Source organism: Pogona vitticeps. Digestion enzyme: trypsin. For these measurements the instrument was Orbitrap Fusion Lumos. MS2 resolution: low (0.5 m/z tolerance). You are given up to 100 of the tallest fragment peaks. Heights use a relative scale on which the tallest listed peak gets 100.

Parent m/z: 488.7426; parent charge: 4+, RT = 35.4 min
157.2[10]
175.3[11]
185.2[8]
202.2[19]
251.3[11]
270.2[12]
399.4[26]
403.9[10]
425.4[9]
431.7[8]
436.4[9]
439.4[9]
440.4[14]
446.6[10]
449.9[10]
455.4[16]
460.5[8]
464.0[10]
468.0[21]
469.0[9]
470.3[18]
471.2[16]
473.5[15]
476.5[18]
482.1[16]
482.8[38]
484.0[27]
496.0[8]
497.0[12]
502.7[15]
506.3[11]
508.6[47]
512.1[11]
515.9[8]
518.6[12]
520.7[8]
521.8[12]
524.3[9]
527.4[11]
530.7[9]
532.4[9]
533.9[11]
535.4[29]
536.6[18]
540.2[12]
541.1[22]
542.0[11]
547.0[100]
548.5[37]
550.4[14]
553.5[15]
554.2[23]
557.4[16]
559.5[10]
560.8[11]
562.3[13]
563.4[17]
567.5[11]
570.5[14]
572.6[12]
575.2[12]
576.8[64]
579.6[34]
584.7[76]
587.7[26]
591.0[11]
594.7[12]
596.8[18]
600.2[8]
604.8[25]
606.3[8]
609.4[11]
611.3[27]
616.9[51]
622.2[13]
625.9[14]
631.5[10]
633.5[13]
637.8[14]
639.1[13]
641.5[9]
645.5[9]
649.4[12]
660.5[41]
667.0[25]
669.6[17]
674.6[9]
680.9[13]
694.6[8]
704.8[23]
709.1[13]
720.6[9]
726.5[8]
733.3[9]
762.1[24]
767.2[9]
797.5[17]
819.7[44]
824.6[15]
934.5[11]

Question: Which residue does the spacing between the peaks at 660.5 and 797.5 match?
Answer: Delta = 137.0; match: histidine (H) (residue mass 137.1).

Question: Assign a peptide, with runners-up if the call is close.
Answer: SNIDNAEHHHHGITTIR
Certainty: 0.99
Also possible: none in contention

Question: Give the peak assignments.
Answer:
175.3	y1 +R
660.5	y6
797.5	y7 +H
934.5	y8 +H
468.0	y8²⁺
604.8	y10²⁺ +HH
669.6	y11²⁺ +E
762.1	y13²⁺ +NA
508.6	y13³⁺
819.7	y14²⁺ +D
547.0	y14³⁺
584.7	y15³⁺ +I
202.2	b2 +SN
185.2	b2-NH3

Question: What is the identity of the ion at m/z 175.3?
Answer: That's y1 at m/z 175.3, in other words the last residue (R), charge 1+.

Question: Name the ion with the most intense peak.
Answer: m/z 547.0 is identified as y14³⁺, representing the last 14 residues (DNAEHHHHGITTIR), charge 3+.

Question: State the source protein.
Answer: Phospholipid phosphatase-related protein type 4 (PLPPR4, A0ABM5G8S5), residues 816 to 832.

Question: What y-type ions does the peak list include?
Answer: y1, y6, y7, y8, y10, y11, y13, y14 and y15.